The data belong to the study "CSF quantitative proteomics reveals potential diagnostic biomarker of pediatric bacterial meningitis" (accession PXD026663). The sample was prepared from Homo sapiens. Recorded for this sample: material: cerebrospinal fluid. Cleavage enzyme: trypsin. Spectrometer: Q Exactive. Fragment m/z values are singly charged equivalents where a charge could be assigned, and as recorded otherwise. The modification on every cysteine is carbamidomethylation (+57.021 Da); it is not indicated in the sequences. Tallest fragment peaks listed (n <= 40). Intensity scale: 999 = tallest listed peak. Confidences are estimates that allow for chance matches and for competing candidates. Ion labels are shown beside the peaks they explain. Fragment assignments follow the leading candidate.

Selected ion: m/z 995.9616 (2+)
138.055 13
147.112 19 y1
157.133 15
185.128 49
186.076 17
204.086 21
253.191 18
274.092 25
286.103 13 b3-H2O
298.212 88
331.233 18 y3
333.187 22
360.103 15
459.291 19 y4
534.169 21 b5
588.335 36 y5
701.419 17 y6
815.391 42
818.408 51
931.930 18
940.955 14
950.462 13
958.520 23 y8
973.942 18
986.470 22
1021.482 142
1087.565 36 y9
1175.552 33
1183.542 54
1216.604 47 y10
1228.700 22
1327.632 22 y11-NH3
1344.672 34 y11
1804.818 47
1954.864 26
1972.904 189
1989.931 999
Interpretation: SSEDDLQEEEQIEQAIK
Match confidence: highly likely, 90%
Mods: none
Elemental formula: C81H131N21O37
Mass error: +3.6 ppm
Explained intensity: 13%
Cleavages seen: 10 of 16
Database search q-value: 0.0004
Protein: Secretogranin-2 (SCG2, P13521)
Protein positions: 532-548
Organism: Homo sapiens
Termini: one end was not made by the enzyme